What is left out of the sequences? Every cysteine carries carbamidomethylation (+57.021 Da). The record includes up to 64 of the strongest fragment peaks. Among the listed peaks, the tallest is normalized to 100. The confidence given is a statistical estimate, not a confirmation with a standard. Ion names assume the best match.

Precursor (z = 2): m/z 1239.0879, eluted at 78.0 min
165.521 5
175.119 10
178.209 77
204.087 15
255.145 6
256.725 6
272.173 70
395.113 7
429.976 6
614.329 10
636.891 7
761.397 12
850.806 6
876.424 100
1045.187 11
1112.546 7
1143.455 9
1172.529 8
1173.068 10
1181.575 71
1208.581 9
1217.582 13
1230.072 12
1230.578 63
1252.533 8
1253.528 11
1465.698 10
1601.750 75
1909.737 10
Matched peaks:
* 175.119 = y(1)+
* 272.173 = y(2)+
* 1252.533 = y(10)+
* 1601.750 = y(13)+
* 1181.575 = y(19)++
* 614.329 = b(5)+
* 761.397 = b(6)+
* 876.424 = b(7)+
* 1112.546 = b(9)+
* 255.145 = y(2)-NH3+
* 1173.068 = y(19)-NH3++
* 1230.072 = precursor-H2O++
* 1230.578 = precursor-NH3++
* 1253.528 = y(10)+ iso1
Plausible peptides:
#1 DQTIRFDHVITNMNNNYEPR (confidence 90%)
Modified residues: none
Precursor mass error: +2.4 ppm
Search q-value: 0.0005
Species: Macaca mulatta
Precursor neutral mass: 2476.161 Da
Order taken from the database: Q2-R5, H8-V9, T11-E18

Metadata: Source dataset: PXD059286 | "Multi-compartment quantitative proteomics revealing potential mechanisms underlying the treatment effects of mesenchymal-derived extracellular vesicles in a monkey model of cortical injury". Derived from Macaca mulatta. Recorded for this sample: material: depleted plasma; health: cortical injury of primary motor cortex; time: 14 days after injury (before second infusion). Protease for the digest: trypsin. Run on Orbitrap Fusion Lumos, fragmented with HCD.